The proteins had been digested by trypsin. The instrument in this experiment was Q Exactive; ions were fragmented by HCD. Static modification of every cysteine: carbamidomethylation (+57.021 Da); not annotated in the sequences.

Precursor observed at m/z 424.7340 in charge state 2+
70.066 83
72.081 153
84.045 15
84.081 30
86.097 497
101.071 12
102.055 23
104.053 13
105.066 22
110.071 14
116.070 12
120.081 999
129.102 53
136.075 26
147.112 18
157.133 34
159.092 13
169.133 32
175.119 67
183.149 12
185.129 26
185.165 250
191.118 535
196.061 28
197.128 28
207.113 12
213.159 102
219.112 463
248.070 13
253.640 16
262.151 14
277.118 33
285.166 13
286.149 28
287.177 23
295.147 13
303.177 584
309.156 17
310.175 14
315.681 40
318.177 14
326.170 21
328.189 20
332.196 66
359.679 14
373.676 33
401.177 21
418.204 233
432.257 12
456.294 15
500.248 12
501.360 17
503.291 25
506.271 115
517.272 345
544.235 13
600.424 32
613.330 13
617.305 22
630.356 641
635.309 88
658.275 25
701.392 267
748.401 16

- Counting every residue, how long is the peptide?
  Residue count: 7.

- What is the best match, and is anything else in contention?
  FALVDQR
Conf.: confident

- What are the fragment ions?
  72.081 (V immonium), 84.045 (Q-17 immonium), 86.097 (L/I immonium), 101.071 (Q immonium), 120.081 (F immonium), 157.133 (int. AL-28), 175.119 (y1), 185.129 (int. AL), 185.165 (int. LV-28), 191.118 (a2), 213.159 (int. LV), 219.112 (b2), 285.166 (y2-18), 286.149 (y2-17), 303.177 (y2), 315.681 (y5(2+)), 328.189 (int. LVD), 332.196 (b3), 401.177 (y3-17), 418.204 (y3), 500.248 (y4-17), 517.272 (y4), 613.330 (y5-17), 630.356 (y5), 701.392 (y6)

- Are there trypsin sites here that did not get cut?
  Zero.